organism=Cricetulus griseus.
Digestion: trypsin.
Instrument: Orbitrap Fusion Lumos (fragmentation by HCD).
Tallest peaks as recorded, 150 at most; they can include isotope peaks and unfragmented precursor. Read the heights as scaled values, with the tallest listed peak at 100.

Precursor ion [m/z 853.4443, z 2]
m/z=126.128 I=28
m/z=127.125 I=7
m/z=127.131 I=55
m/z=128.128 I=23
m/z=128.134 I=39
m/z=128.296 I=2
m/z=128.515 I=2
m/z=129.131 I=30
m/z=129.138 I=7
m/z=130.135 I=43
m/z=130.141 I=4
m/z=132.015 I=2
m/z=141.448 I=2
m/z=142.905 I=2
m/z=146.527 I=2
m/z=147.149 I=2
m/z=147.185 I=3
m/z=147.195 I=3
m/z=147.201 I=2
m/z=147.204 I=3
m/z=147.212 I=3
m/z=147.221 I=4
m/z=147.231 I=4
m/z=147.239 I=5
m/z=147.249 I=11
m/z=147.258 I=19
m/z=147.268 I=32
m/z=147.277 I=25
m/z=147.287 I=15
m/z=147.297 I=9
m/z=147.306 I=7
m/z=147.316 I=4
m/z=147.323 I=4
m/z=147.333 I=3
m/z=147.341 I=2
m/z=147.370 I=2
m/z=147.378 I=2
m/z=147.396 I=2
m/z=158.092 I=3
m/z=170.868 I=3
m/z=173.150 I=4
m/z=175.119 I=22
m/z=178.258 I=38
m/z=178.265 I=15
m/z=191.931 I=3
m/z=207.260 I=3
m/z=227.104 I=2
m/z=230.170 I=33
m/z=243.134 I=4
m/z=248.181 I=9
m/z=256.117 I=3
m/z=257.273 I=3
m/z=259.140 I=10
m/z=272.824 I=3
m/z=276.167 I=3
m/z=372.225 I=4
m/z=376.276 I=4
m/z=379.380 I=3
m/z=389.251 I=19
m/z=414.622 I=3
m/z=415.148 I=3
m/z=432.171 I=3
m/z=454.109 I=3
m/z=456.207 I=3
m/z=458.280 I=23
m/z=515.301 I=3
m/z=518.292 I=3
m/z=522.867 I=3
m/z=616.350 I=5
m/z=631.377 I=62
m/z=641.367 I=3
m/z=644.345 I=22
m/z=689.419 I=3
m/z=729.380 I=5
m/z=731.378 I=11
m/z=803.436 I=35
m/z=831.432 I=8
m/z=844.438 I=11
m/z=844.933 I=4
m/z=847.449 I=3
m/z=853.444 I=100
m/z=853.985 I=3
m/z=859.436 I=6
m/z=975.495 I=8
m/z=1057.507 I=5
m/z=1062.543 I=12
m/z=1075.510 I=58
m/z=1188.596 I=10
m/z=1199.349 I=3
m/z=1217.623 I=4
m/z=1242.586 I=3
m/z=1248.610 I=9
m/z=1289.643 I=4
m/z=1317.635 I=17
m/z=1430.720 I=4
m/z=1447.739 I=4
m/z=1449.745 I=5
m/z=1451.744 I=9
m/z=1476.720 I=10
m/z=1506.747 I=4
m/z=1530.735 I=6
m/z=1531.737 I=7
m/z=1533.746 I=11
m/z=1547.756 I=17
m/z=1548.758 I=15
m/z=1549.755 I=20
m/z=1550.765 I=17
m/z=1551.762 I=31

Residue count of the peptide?
Number of residues: 12.

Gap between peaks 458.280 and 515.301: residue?
Gap 57.021: glycine (G), residue mass 57.021.

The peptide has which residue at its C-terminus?
Residue: arginine (R).

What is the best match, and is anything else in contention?
(tmt)-K(succ)GESQTDIEITR
Estimated probability: 0.90

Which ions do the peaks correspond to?
126.13	reporter
127.13	reporter
127.13	reporter
128.13	reporter
128.13	reporter
129.13	reporter
129.14	reporter
130.14	reporter
130.14	reporter
158.09	y1-NH3
175.12	y1
230.17	cleaved tag
259.14	y2-NH3
276.17	y2
372.23	y3-NH3
389.25	y3
432.17	int SQTD
458.28	b1
515.30	b2
518.29	y4
616.35	a3
631.38	y5
644.35	b3
729.38	y6-NH3
731.38	b4
844.44	p-H2O(2+)
844.93	p-H2O(2+)+i
847.45	y7
853.44	p(2+)
859.44	b5
1057.51	b7-H2O
1062.54	y9
1075.51	b7
1188.60	b8
1248.61	y11
1289.64	a9
1317.64	b9
1430.72	b10